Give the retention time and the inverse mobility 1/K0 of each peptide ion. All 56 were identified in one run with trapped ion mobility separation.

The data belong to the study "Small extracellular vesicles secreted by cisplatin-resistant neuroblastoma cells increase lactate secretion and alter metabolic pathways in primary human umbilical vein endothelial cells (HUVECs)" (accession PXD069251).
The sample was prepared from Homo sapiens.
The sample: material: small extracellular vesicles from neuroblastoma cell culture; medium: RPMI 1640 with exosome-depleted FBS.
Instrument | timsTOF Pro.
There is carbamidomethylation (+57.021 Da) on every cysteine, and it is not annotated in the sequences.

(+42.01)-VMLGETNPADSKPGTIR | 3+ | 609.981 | 24.8 min | 0.883
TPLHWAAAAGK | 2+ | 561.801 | 25.4 min | 0.885
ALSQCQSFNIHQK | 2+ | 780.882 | 15.8 min | 1.045
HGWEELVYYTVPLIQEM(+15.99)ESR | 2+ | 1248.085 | 51.6 min | 1.293
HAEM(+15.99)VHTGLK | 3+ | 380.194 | 8.8 min | 0.728
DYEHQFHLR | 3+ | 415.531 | 18.1 min | 0.738
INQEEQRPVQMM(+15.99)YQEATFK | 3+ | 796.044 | 23.7 min | 0.902
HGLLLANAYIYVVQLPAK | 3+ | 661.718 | 48.9 min | 0.955
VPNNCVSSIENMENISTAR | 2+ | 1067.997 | 32.9 min | 1.185
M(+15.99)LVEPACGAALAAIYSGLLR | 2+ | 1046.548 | 56.3 min | 1.206
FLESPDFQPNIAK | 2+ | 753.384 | 34.6 min | 1.011
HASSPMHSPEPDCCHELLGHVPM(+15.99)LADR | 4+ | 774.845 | 26.0 min | 0.993
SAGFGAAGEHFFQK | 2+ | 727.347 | 25.9 min | 1.056
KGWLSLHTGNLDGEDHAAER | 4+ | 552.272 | 22.6 min | 0.872
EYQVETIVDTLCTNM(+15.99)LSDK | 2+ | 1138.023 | 44.7 min | 1.327
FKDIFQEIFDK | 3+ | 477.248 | 47.0 min | 0.786
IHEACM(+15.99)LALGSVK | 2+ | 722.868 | 20.8 min | 1.009
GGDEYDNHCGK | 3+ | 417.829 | 8.6 min | 0.720
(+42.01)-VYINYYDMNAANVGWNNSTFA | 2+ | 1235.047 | 56.4 min | 1.290
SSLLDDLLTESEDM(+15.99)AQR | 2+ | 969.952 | 49.5 min | 1.135
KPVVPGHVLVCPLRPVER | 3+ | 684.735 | 24.0 min | 0.974
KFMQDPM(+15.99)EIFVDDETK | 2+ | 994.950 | 33.4 min | 1.137
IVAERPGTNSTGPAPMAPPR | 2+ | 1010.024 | 19.1 min | 1.158
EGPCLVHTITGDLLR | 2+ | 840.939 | 39.2 min | 1.079
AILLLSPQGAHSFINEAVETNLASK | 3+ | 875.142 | 49.3 min | 1.128
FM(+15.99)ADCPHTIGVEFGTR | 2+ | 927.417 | 28.3 min | 1.114
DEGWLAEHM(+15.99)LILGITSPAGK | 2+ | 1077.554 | 46.2 min | 1.234
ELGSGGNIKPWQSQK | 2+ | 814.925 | 18.7 min | 1.056
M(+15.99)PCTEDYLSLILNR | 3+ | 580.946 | 48.7 min | 0.833
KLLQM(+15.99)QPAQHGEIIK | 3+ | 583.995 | 14.7 min | 0.892
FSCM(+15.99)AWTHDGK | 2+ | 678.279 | 15.1 min | 0.986
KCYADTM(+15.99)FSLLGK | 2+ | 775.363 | 30.1 min | 1.016
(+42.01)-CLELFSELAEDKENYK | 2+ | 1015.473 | 51.2 min | 1.222
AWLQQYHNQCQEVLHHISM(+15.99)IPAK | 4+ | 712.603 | 33.4 min | 0.978
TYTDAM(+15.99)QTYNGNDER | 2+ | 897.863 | 12.9 min | 1.046
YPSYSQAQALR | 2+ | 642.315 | 20.8 min | 0.943
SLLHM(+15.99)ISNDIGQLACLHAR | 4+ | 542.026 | 43.5 min | 0.838
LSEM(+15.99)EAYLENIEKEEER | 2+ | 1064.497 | 31.0 min | 1.270
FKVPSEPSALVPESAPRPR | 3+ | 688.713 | 29.0 min | 1.004
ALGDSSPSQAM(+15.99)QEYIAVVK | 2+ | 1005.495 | 32.3 min | 1.162
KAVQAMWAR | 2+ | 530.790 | 14.7 min | 0.877
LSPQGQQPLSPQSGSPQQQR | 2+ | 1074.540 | 17.2 min | 1.166
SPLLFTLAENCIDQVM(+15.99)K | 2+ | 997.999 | 52.2 min | 1.178
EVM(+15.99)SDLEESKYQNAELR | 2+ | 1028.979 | 20.7 min | 1.194
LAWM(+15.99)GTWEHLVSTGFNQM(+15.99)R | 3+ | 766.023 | 44.4 min | 0.906
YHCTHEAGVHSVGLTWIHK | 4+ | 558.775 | 18.9 min | 0.826
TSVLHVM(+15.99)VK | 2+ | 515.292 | 15.7 min | 0.871
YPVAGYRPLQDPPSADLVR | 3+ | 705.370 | 32.5 min | 0.903
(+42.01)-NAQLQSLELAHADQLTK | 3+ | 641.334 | 34.9 min | 0.933
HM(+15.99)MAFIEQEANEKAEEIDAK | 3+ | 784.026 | 26.7 min | 0.971
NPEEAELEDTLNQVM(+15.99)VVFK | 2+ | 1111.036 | 53.6 min | 1.291
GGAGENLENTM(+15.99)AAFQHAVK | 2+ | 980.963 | 26.1 min | 1.178
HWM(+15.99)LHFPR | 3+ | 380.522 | 23.3 min | 0.695
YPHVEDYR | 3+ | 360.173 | 14.6 min | 0.702
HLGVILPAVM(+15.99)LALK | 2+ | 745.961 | 45.0 min | 1.051
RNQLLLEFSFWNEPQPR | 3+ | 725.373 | 48.1 min | 0.870